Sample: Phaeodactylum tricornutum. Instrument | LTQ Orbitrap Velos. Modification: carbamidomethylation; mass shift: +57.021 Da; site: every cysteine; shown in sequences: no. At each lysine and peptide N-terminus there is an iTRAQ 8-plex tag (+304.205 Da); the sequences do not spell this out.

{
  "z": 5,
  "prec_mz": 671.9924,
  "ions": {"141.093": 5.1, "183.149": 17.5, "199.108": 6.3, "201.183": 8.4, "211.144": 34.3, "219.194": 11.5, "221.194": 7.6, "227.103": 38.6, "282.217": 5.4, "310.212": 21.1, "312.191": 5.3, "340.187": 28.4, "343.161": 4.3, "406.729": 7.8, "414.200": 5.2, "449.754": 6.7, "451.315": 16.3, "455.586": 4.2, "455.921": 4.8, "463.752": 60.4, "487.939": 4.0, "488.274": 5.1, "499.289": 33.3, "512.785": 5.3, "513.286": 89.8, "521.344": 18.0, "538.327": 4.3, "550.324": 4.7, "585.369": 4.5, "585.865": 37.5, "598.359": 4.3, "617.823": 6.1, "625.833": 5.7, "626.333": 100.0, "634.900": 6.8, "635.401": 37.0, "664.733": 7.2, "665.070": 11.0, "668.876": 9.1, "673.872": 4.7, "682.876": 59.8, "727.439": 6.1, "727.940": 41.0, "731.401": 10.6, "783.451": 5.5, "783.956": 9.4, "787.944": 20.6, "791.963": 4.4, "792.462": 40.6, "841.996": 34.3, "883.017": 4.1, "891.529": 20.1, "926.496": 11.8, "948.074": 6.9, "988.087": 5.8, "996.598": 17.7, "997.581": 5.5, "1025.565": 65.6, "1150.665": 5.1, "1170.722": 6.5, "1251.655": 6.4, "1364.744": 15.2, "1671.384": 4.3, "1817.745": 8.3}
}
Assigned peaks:
451.315,y1 +K
521.344,y4++ +SAK
1170.722,y5 +E
585.865,y5++
635.401,y6++ +V
727.940,y8++ +NA
792.462,y9++ +E
841.996,y10++ +V
891.529,y11++ +V
948.074,y12++ +L
996.598,y13++ +P
664.733,y13+++
499.289,b2 +GH
598.359,b3 +V
406.729,b5++ +VD
926.496,b6 +N
463.752,b6++
1025.565,b7 +V
513.286,b7++
1251.655,b9 +PE
626.333,b9++
1364.744,b10 +I
682.876,b10++
731.401,b11++ +P
787.944,b12++ +L
783.451,y9-H2O++
783.956,y9-NH3++
883.017,y11-NH3++
988.087,y13-NH3++
617.823,b9-NH3++
673.872,b10-H2O++
997.581,a7
183.149,internal IP-CO
199.108,internal PE-CO
211.144,internal IP
227.103,internal PE
310.212,internal PLV
340.187,internal PEI
343.161,internal VEN
414.200,internal VENA
538.327,internal PLVVE
550.324,internal PEIPL
665.070,y13+++ isotope
Suggested sequence: GHVVDNVPEIPLVVENAVESAKK
Estimated confidence: firm
Other candidates: none close
Modified residues: only the fixed ones
Calculated monoisotopic mass: 3354.9279 Da
Bond coverage: 16 of 22